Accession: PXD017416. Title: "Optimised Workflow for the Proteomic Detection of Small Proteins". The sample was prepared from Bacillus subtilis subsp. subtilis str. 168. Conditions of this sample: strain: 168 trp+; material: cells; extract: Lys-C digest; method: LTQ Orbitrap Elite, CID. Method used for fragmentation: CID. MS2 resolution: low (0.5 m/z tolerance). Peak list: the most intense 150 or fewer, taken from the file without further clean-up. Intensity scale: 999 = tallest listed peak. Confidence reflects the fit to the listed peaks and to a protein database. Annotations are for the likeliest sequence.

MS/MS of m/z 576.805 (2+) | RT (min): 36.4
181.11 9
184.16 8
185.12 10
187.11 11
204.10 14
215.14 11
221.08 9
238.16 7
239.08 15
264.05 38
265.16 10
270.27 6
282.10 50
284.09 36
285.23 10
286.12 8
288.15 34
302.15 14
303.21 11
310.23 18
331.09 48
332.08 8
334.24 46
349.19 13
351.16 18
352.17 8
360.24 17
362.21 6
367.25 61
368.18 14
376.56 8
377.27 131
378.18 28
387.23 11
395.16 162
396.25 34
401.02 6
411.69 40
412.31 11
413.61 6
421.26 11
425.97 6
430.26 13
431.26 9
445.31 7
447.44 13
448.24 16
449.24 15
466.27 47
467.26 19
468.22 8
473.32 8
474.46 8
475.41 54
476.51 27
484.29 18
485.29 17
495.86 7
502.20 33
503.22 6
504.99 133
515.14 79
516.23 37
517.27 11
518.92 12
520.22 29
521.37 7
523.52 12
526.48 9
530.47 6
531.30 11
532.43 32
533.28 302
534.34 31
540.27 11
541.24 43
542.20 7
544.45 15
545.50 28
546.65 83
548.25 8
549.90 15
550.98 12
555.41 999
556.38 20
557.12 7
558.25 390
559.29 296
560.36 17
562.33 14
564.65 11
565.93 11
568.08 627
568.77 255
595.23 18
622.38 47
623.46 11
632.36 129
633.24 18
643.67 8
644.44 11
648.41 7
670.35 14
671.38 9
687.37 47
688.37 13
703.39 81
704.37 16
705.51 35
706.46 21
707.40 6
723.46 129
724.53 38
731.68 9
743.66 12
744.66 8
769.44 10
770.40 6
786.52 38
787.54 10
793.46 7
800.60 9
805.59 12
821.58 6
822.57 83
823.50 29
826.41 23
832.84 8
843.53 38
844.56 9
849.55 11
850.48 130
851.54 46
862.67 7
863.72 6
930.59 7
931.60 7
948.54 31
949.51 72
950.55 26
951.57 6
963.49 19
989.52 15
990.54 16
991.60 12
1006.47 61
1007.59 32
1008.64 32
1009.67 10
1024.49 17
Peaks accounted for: 367.25 y3 +GYK, 466.27 y4 +V, 622.38 y5 +R, 723.46 y6 +T, 822.57 y7 +V, 1008.64 y9 +GE, 504.99 y9++, 331.09 b3 +(carb)-TGE, 687.37 b6 +VTR, 786.52 b7 +V, 843.53 b8 +G, 1006.47 b9 +Y, 705.51 y6-H2O, 826.41 b8-NH3, 568.08 precursor-H2O++, 568.77 precursor-NH3++, 368.18 y3 isotope, 467.26 y4 isotope, 623.46 y5 isotope, 688.37 b6 isotope, 724.53 y6 isotope, 787.54 b7 isotope, 823.50 y7 isotope, 844.56 b8 isotope, 1007.59 b9 isotope, 1009.67 y9 isotope
Ranking: {"(carb)-TGEVTRVGYK": "good"}
Modifications: carbamylation on the N-terminus
Molecular formula: C49H81N15O17
Explained intensity: 29%
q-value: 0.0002
Organism: Bacillus subtilis
Neutral mass: 1151.595 Da
Order taken from the database: G2-E3